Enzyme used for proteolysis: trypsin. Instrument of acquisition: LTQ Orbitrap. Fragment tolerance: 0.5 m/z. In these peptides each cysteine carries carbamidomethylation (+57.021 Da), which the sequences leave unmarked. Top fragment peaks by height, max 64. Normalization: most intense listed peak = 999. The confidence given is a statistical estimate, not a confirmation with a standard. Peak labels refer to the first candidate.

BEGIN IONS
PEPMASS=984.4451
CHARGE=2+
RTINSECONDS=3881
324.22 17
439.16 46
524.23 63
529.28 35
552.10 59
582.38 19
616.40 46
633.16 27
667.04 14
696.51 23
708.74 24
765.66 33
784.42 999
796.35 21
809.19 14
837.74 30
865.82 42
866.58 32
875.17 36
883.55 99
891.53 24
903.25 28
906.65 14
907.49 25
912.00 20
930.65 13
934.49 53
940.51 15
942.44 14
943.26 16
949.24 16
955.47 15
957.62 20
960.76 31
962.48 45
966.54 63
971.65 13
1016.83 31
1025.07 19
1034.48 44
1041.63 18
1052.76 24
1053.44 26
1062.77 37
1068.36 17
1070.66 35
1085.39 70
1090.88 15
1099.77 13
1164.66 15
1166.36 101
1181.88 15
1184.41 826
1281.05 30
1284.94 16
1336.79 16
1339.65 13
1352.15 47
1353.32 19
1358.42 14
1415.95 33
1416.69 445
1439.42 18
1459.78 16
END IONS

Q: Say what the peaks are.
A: y7 784.42; b9 1184.41; y12 1416.69; b9-H2O 1166.36; y8 883.55; b8 1085.39; a4 524.23; b4 552.10; y5 616.40; b3 439.16; y4 529.28; y13²⁺ 765.66

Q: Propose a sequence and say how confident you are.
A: YCDIPCYLVPASPCPR [confident]